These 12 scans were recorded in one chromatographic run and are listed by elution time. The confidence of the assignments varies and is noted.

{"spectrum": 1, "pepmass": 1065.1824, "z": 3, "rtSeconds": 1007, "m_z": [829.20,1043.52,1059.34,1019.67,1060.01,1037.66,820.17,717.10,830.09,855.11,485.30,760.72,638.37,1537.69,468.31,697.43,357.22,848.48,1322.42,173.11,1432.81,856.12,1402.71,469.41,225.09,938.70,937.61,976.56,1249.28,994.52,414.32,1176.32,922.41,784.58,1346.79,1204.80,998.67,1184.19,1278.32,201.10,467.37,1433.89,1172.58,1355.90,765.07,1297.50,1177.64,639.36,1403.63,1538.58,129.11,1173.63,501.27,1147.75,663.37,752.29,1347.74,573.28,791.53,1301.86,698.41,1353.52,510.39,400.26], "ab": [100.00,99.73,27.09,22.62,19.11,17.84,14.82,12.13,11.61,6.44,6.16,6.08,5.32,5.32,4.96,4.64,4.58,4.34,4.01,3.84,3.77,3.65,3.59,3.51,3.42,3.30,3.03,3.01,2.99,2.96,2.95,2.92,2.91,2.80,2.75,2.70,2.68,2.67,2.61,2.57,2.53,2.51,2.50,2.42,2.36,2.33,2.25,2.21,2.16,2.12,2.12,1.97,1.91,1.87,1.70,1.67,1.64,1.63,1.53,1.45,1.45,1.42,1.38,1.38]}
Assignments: 357.22: y3+ +PLK | 485.30: y4+ +Q | 697.43: y6+ +PD | 1019.67: y9+ +PPK | 1147.75: y10+ +K | 717.10: y13++ +PTS | 829.20: y15++ +HS | 201.10: b2+ +SL | 573.28: b5+ +ENE | 1402.71: b12+ | 1537.69: b13+ +C[Dioxidation] | 1249.28: b22++ | 129.11: y1-H2O+ | 467.37: y4-H2O+ | 468.31: y4-NH3+ | 820.17: y15-H2O++ | 173.11: a2+ | 1059.34: prec-H2O+++ | 698.41: y6+ M+1 | 1403.63: b12+ M+1 | 1538.58: b13+ M+1
Putative peptide: SLENETLNKEEDC[Dioxidation]HSPTSKPPKPDQPLK [0.35]

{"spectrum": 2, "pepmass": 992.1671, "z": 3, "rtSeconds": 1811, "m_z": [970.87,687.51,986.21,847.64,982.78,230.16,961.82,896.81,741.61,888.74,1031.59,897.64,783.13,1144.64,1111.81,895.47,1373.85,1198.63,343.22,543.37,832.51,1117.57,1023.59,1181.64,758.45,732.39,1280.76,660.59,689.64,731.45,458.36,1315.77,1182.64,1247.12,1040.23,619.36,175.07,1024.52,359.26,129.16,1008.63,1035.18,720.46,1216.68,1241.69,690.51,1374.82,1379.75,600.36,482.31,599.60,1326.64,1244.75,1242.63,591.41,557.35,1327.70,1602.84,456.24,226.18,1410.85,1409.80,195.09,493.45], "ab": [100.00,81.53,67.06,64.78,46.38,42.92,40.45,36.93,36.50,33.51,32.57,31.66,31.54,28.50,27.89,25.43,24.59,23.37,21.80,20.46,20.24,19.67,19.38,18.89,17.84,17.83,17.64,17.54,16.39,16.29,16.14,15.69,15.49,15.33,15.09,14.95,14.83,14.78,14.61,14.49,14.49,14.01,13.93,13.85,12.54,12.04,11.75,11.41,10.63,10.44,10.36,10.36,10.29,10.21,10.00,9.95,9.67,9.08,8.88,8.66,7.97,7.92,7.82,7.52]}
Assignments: 175.07: y1+ +R | 359.26: y3+ +LA | 458.36: y4+ +V | 230.16: y4++ | 557.35: y5+ +V | 720.46: y6+ +Y | 1181.64: y10+ | 1280.76: y11+ +V | 1409.80: y12+ +E | 1040.23: y19++ | 1247.12: y22++ +HLY | 1379.75: y24++ +EH | 482.31: b4+ | 619.36: b5+ +H | 732.39: b6+ +L | 895.47: b7+ +Y | 1023.59: b8+ +K | 660.59: b11++ +PQA | 783.13: b14++ +SSA | 847.64: b15++ +E | 896.81: b16++ +V | 961.82: b17++ +E | 1035.18: b18++ +M[Oxidation] | 591.41: y10++ or a5+ | 986.21: prec-H2O+++ | 1024.52: b8+ M+1 | 1182.64: y10+ M+1 | 1410.85: y12+ M+1
Putative peptide: KSEHHLYKPQASSAEVEM[Oxidation]NAYVVLAR as its M+1 isotope [0.80] / KSEHHLYKPQ[Deamidated]ASSAEVEM[Oxidation]NAYVVLAR [0.05]

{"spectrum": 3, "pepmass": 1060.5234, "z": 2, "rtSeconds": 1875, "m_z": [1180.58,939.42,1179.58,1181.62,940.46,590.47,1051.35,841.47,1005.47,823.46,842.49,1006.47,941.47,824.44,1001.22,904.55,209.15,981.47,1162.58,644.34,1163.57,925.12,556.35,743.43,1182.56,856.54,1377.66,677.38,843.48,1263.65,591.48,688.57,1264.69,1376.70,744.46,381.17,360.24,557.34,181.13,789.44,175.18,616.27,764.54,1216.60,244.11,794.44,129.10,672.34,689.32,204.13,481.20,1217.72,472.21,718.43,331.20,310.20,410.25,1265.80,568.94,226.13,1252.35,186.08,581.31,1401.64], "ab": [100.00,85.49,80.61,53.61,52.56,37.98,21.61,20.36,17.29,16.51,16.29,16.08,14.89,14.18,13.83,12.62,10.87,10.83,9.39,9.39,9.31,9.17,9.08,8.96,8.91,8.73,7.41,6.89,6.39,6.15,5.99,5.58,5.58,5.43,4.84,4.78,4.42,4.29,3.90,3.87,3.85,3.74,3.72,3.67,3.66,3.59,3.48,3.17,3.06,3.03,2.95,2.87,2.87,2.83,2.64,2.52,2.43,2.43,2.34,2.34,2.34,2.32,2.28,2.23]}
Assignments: 244.11: y2+ +PK | 381.17: y3+ +H | 718.43: y6+ +LSH | 904.55: y8+ +AD | 1263.65: y11+ +IMD | 1376.70: y12+ +I | 209.15: b2+ +HA | 310.20: b3+ +T | 481.20: b5+ +GN | 644.34: b6+ +Y | 743.43: b7+ +V | 856.54: b8+ +I | 1401.64: b13+ | 129.10: y1-H2O+ | 226.13: y2-H2O+ | 181.13: a2+ | 616.27: a6+ | 1051.35: prec-H2O++ | 744.46: b7+ M+1 | 1264.69: y11+ M+1
Putative peptide: HATGNYVIIMDADLSHHPK as its M+1 isotope [0.90]
Intensity explained: 16% | Bond coverage: 10 of 18 | Protein: Dolichol-phosphate mannosyltransferase subunit 1 (Dpm1, O70152)

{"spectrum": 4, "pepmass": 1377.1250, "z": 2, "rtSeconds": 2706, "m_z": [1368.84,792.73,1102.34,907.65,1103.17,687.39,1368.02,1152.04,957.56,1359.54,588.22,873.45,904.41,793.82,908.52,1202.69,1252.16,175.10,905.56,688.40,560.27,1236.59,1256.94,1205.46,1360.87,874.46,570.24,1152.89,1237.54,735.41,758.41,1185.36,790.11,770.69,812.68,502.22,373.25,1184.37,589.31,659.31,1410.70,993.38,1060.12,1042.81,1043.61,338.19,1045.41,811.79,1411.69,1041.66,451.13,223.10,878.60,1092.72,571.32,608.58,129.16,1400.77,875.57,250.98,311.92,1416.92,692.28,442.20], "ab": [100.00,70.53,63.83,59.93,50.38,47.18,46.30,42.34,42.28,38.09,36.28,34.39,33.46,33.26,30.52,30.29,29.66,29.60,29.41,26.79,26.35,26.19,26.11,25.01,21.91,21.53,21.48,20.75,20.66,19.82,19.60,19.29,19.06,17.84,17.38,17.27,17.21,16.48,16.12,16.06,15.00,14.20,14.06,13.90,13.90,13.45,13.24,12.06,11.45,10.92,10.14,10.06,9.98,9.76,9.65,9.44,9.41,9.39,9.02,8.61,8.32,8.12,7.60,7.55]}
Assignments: 175.10: y1+ +R | 373.25: y3+ +VV | 502.22: y4+ +E | 904.41: y8+ | 1236.59: y12+ | 790.11: y15++ +N[Deamidated]NL | 1152.04: y22++ | 1202.69: y23++ +T | 1252.16: y24++ +V | 250.98: b2+ +SY | 451.13: b4+ +VT | 588.22: b5+ +H | 687.39: b6+ +V | 758.41: b7+ +A | 873.45: b8+ +D | 570.24: b5-H2O+ | 1043.61: b10-H2O+ | 223.10: a2+ | 560.27: a5+ | 659.31: a6+ | 1368.02: prec-H2O++ | 571.32: b5-H2O+ M+1 | 589.31: b5+ M+1 | 688.40: b6+ M+1 | 874.46: b8+ M+1 | 1237.54: y12+ M+1
Putative peptide: SYVTHVADSTNN[Deamidated]NLGCGDSVSEEVVR [0.30] / SYVTHVADSTN[Deamidated]NNLGCGDSVSEEVVR [0.25] / SYVTHVADSTNNN[Deamidated]LGCGDSVSEEVVR [0.20] / SYVTHVADSTNNNLGCGDSVSEEVVR as its M+1 isotope [0.05]
Protein: Probable helicase senataxin (Setx, A2AKX3)

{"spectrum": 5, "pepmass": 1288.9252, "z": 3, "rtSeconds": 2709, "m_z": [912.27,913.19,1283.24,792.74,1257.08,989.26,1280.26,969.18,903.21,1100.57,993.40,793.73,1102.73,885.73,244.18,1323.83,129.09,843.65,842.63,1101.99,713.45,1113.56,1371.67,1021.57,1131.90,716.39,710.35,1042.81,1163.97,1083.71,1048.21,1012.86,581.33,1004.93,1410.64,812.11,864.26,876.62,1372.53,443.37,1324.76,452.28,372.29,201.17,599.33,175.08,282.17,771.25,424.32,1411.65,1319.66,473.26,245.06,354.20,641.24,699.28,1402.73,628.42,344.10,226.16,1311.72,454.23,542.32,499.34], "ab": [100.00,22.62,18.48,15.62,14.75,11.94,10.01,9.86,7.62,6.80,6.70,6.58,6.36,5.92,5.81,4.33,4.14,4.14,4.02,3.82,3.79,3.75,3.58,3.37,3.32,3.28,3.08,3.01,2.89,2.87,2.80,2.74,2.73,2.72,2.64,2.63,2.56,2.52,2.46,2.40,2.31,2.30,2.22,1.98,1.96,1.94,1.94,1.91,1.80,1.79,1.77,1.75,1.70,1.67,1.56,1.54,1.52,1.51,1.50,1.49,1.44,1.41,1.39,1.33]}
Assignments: 244.18: y2+ +PK | 372.29: y3+ +K | 443.37: y4+ +A | 713.45: y7+ +NGV | 842.63: y8+ +E | 1113.56: y11+ +EAA | 1371.67: y13+ +EE | 912.27: y18++ | 1004.93: y20++ +AN[Deamidated] | 716.39: b6+ | 1100.57: b9+ +VER | 792.74: b13++ | 129.09: y1-H2O+ | 581.33: y6-H2O+ | 1283.24: prec-H2O+++ | 1372.53: y13+ M+1
Putative peptide: DLDENEVERPEEENASAN[Deamidated]PPSGIEEEAAENGVAKPK [0.45] / DLDENEVERPEEENASANPPSGIEEEAAENGVAKPK as its M+1 isotope [0.20] / DLDENEVERPEEEN[Deamidated]ASANPPSGIEEEAAENGVAKPK [0.15] / DLDENEVER[Deamidated]PEEENASANPPSGIEEEAAENGVAKPK [0.05]
Protein: Pre-mRNA 3'-end-processing factor FIP1 (Fip1l1, Q9D824)

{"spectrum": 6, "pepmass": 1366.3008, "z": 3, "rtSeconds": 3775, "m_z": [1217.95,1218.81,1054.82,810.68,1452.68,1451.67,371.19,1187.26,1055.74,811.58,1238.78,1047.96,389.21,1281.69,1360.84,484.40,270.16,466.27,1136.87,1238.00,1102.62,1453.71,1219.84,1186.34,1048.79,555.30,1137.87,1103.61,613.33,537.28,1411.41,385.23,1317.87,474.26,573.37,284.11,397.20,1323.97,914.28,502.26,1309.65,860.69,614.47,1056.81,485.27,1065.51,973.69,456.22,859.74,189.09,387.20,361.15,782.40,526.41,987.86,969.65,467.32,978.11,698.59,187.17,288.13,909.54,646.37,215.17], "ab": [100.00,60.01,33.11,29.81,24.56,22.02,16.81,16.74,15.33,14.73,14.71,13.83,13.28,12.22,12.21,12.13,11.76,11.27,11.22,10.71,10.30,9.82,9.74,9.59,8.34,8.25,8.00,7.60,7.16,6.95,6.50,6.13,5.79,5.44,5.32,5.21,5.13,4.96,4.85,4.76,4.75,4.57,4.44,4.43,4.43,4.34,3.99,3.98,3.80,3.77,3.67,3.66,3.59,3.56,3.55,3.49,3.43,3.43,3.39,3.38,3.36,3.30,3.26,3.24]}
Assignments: 397.20: y3+ +HLK | 526.41: y4+ +E | 1102.62: y9+ | 810.68: y14++ | 1238.00: y22++ | 1323.97: y24++ +GD | 189.09: b2+ +ST | 288.13: b3+ +V | 389.21: b4+ +T | 502.26: b5+ +L | 573.37: b6+ +A | 270.16: b3-H2O+ | 371.19: b4-H2O+ | 484.40: b5-H2O+ | 555.30: b6-H2O+ | 474.26: a5+ | 485.27: b5-H2O+ M+1 | 1103.61: y9+ M+1
Putative peptide: STVTLAGDSEAEDCAGDWRADVGAVPEGSFPSTYKEHLK as its M+1 isotope [0.35]

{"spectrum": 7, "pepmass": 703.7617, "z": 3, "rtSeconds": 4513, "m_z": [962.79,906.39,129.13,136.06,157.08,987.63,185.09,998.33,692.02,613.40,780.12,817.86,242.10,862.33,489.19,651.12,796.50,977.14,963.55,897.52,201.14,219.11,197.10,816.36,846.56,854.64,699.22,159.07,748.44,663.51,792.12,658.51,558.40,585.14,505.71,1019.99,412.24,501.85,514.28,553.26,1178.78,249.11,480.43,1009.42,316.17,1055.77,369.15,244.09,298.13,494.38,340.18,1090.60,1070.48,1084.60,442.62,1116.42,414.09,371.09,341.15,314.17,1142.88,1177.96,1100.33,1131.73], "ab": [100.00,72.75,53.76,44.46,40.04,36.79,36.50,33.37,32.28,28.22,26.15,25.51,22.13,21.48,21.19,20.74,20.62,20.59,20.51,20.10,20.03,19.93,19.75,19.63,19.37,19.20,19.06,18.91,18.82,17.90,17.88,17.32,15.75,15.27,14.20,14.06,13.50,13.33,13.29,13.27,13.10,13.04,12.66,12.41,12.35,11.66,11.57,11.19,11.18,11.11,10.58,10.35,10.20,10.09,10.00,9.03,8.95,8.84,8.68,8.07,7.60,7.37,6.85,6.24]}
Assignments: 987.63: y10+ | 494.38: y10++ | 558.40: y11++ +K | 663.51: y13++ +PL | 692.02: y14++ +G | 748.44: y15++ +L | 906.39: y18++ +SDL | 962.79: y19++ +L | 998.33: y20++ +A | 185.09: b2+ +LA | 298.13: b3+ +L | 613.40: b6+ +SDL | 129.13: y1-H2O+ | 157.08: a2+
Putative peptide: LALSDLLGPLKPSSSLAAVKK as its M+1 isotope [0.99]
Intensity explained: 40% | Bond coverage: 8 of 20 | Protein: U3 small nucleolar RNA-associated protein 14 homolog A (Utp14a, Q640M1)

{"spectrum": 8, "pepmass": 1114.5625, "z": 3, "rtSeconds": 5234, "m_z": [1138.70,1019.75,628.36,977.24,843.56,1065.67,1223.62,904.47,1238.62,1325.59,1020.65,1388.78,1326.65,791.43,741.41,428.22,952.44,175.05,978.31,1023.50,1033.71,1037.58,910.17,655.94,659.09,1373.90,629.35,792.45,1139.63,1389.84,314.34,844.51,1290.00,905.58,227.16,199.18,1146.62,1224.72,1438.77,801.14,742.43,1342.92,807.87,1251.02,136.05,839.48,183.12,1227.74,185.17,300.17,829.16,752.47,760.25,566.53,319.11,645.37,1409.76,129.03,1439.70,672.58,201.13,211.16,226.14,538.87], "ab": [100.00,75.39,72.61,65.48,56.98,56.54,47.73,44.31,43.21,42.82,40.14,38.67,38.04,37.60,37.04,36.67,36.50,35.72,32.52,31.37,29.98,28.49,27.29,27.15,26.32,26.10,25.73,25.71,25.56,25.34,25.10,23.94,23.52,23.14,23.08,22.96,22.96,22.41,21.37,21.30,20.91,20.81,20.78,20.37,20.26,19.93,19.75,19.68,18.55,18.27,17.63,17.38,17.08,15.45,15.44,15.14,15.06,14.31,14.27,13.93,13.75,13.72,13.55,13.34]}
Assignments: no assignments
Putative peptide: no peptide assigned

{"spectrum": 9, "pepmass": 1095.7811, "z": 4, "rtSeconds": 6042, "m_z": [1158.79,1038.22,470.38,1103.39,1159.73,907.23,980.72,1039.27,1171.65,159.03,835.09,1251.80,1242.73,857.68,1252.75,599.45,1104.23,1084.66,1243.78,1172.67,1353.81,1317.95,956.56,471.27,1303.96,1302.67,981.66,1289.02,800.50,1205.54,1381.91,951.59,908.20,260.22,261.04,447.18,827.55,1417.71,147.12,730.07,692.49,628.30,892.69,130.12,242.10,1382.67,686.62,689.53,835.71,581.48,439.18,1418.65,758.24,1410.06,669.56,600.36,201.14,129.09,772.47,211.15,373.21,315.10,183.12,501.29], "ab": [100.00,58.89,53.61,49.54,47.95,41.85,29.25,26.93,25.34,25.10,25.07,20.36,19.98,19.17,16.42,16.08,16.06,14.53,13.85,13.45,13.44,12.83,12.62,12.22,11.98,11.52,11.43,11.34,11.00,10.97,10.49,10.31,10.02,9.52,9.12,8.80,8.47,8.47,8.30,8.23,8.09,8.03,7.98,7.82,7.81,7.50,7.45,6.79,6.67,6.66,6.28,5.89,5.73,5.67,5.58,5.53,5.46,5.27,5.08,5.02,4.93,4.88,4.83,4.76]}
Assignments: 147.12: y1+ +K | 260.22: y2+ +L | 470.38: y4+ +PL | 599.45: y5+ +E | 827.55: y7+ +DI | 956.56: y8+ +E | 1084.66: y9+ +Q | 1171.65: y10+ +S | 1302.67: y11+ +M | 1417.71: y12+ +D | 242.10: b3+ +AAV | 800.50: b15++ | 857.68: b16++ +N | 907.23: b17++ +V | 980.72: b18++ +F | 1038.22: b19++ +D | 692.49: b19+++ | 730.07: b20+++ +L | 1158.79: b21++ +Q | 1251.80: b22++ +W | 835.09: b22+++ | 1303.96: b34+++ | 129.09: y1-H2O+ | 130.12: y1-NH3+ | 581.48: y5-H2O+ | 1242.73: b22-H2O++ | 1381.91: b24++ or y23-H2O++ | 159.03: immonium W | 471.27: y4+ M+1 | 600.36: y5+ M+1 | 1172.67: y10+ M+1 | 1418.65: y12+ M+1
Putative peptide: AAVAAHIQEVTHNQENVFDLQWMEVTDMSQEDIEPLLK as its M+1 isotope [0.85]
Intensity explained: 63% | Bond coverage: 19 of 37 | Protein: Girdin (Ccdc88a, Q5SNZ0)

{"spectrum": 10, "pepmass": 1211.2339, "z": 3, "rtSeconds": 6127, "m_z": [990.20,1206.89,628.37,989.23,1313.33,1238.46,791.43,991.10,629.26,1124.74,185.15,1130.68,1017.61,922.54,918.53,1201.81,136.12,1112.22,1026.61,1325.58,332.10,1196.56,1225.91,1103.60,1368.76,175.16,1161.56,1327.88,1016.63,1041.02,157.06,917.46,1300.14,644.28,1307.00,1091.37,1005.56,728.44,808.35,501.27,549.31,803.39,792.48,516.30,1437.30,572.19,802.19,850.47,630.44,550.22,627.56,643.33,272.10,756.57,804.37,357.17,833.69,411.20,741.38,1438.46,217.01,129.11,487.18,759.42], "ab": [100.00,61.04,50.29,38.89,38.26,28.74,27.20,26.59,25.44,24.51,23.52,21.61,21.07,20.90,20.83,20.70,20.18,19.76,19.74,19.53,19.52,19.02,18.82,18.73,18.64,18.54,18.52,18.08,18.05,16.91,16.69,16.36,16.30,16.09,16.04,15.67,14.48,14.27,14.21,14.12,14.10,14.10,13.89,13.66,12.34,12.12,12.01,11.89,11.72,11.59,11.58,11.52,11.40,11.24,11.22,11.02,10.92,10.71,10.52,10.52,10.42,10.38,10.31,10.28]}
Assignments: 175.16: y1+ +R | 803.39: y6+ | 917.46: y7+ +N | 1016.63: y8+ +V | 728.44: y12++ | 628.37: y16+++ | 990.20: y17++ +P | 1313.33: y23++ | 1437.30: y25++ +TF | 185.15: b2+ +AL | 272.10: b3+ +S | 516.30: b5+ +ED | 1005.56: b9+ | 1201.81: b22++ | 157.06: a2+ or y1-H2O+ | 1161.56: y20++ or b11-H2O+ | 136.12: immonium Y
Putative peptide: ALSEDLQTFSSEDEVPCCGYLNVLVNQGWKER as its M+2 isotope [0.85] / ALSEDLQ[Deamidated]TFSSEDEVPCCGYLNVLVNQGWKER as its M+1 isotope [0.10]
Intensity explained: 34% | Bond coverage: 13 of 31 | Protein: Actin filament-associated protein 1-like 1 (Afap1l1, Q8BZI0)

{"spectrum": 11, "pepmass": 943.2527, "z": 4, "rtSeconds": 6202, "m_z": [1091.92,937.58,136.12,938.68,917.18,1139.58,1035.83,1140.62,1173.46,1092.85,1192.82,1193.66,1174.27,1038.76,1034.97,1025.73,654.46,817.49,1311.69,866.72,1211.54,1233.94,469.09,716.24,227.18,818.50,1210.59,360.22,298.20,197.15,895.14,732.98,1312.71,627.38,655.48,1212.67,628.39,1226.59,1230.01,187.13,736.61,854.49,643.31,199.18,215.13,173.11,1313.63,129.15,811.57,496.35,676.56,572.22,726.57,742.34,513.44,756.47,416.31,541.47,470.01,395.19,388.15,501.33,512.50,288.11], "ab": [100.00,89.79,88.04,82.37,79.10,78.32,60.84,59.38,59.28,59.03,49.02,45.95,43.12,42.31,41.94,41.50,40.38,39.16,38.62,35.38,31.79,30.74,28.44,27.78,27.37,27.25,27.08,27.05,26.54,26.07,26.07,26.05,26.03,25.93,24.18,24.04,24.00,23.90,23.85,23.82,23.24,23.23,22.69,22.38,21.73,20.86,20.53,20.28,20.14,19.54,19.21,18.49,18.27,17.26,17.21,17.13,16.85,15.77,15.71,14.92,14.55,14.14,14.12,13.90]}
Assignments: 395.19: y3+ +TFK | 496.35: y4+ +T | 627.38: y5+ +M | 726.57: y6+ +V | 1025.73: y9+ +SPN[Deamidated] | 513.44: y9++ | 1211.54: y11+ +AD | 227.18: b2+ +LL | 512.50: b5+ +LTA | 1034.97: b19++ | 1091.92: b20++ +I | 1173.46: b21++ +Y | 1230.01: b22++ +L | 129.15: y1-H2O+ | 199.18: a2+ | 742.34: b7+ or y20-H2O+++ | 136.12: immonium Y | 1212.67: y11+ M+1
Putative peptide: LLLTATEKSPVDLFPKDSIIYLTADSPN[Deamidated]VMTTFK [0.60] / LLLTATEKSPVDLFPKDSIIYLTADSPNVMTTFK as its M+1 isotope [0.05]

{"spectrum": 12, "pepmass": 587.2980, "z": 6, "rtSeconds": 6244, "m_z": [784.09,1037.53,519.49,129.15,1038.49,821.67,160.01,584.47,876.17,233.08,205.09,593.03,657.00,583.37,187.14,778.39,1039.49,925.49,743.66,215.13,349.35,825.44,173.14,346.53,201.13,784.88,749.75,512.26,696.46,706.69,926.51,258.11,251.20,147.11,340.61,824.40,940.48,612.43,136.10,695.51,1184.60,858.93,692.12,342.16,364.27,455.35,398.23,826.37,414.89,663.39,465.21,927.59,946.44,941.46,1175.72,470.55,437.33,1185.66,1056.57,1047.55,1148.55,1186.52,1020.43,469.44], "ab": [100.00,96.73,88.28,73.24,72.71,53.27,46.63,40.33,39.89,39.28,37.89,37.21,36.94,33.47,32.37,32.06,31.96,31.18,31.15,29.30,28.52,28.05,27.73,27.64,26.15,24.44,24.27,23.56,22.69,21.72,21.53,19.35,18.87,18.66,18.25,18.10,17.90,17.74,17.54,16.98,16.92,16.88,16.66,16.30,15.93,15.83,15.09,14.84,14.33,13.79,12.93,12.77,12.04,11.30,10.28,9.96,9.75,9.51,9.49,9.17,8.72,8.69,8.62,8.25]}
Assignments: 147.11: y1+ +K | 512.26: y4+ +HVE | 583.37: y5+ +A | 696.46: y6+ +L | 825.44: y7+ +E | 940.48: y8+ +D | 1037.53: y9+ +P | 519.49: y9++ | 1184.60: y10+ +F | 593.03: y10++ | 657.00: y11++ +K | 876.17: y15++ | 706.69: y18+++ +NDH | 784.09: y20+++ +CE | 821.67: y21+++ +L | 233.08: b2+ +MT | 1056.57: b9+ | 129.15: y1-H2O+ | 215.13: b2-H2O+ | 205.09: a2+ | 826.37: y7+ M+1 | 941.46: y8+ M+1 | 1038.49: y9+ M+1 | 1185.66: y10+ M+1
Putative peptide: MTLLHFLAELCENDHPEVLKFPDELAHVEK as its M+1 isotope [0.90] / MTLLHFLAELCEN[Deamidated]DHPEVLKFPDELAHVEK [0.10]
Intensity explained: 54% | Bond coverage: 14 of 29 | Protein: Protein diaphanous homolog 1 (Diaph1, O08808)

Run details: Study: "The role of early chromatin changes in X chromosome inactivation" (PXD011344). Organism(s): Mus musculus. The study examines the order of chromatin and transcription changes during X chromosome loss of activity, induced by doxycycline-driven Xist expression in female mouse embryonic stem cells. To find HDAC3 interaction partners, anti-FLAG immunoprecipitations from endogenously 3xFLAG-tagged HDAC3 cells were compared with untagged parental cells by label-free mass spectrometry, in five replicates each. Sample details: strain: TX1072 female embryonic stem cell line or derived clone; material: embryonic stem cell nuclear extract; extract: anti-FLAG immunoprecipitation, on-bead digest. Proteins were cut into peptides with trypsin. Peptides were fragmented with HCD and the spectra were recorded on Orbitrap Fusion. Fragments were measured at unit resolution, so match them within 0.5 m/z.